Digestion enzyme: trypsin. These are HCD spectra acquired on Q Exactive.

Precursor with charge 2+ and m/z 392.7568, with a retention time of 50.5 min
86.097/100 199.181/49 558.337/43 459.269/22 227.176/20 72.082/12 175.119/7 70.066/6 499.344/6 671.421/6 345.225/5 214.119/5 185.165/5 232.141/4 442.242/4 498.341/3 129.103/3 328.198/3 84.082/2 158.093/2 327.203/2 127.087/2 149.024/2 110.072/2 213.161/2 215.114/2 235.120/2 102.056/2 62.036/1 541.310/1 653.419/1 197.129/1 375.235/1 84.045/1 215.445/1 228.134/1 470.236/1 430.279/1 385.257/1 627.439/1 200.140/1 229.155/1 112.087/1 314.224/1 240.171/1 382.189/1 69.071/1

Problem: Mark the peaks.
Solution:
175.119,y1 +R
232.141,y2 +G
345.225,y3 +L
459.269,y4 +N
558.337,y5 +V
671.421,y6 +L
227.176,b2 +LL
158.093,y1-NH3
215.114,y2-NH3
328.198,y3-NH3
442.242,y4-NH3
541.310,y5-NH3
199.181,a2
185.165,internal LV-CO
200.140,internal NL-CO
213.161,internal LV
214.119,internal VN
228.134,internal NL
327.203,internal LVN
72.082,imm(V)
86.097,imm(L/I)
112.087,imm(R-NH3)

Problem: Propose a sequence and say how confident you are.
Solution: LLVNLGR (firm, 99%)

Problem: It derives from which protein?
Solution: Uncharacterized protein (HNP91_000075, A0A7J9P941), residues 377 to 383 (not unique: other genes encoding it, 13).

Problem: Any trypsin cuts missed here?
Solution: No, none.

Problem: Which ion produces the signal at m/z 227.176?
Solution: What appears at m/z 227.176 is b2, namely the first 2 residues (LL), charge 1+.